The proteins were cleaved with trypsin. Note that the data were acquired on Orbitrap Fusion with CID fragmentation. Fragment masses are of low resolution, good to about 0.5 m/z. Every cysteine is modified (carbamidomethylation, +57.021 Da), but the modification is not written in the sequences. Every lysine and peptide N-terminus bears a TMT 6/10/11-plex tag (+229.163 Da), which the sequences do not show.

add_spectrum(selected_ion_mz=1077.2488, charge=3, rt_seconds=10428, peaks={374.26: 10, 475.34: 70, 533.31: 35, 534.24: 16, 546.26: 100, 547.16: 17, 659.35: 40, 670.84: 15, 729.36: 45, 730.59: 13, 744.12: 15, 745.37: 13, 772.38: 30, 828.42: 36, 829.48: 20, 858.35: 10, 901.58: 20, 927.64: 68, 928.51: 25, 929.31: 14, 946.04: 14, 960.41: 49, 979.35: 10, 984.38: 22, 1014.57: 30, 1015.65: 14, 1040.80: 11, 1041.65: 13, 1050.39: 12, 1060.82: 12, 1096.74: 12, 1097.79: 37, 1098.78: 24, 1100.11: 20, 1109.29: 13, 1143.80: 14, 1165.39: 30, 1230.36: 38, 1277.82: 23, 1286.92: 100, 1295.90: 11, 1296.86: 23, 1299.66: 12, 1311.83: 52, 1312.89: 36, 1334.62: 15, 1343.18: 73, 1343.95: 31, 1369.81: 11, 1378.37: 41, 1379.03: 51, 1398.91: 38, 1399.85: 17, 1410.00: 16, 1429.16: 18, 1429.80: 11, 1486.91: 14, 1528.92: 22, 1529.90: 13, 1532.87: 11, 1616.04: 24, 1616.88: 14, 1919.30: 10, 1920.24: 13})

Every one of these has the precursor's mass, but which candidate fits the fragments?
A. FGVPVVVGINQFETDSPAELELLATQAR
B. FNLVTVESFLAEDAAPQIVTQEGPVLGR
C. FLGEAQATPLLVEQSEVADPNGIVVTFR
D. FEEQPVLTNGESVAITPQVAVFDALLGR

A, which is FGVPVVVGINQFETDSPAELELLATQAR. Matching b and y ions: 20 for A, 2 for B, 3 for C and 1 for D.

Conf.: 99%
Labelled peaks: 374.26 = y3; 475.34 = y4; 533.31 = b3; 534.24 = b3 M+1; 546.26 = y5; 547.16 = y5 M+1; 659.35 = y6; 729.36 = b5; 744.12 = b12^2; 772.38 = y7; 828.42 = b6; 829.48 = b6 M+1; 901.58 = y8; 927.64 = b7; 928.51 = b7 M+1; 946.04 = y17^2; 960.41 = b16^2; 984.38 = b8; 1014.57 = y9; 1015.65 = y9 M+1; 1097.79 = b9; 1098.78 = b9 M+1; 1165.39 = b20^2; 1311.83 = y12; 1312.89 = y12 M+1; 1343.18 = b23^2; 1378.37 = b24^2; 1398.91 = y26^2 or y13; 1429.16 = b25^2; 1486.91 = b12; 1616.04 = b13; 1616.88 = b13 M+1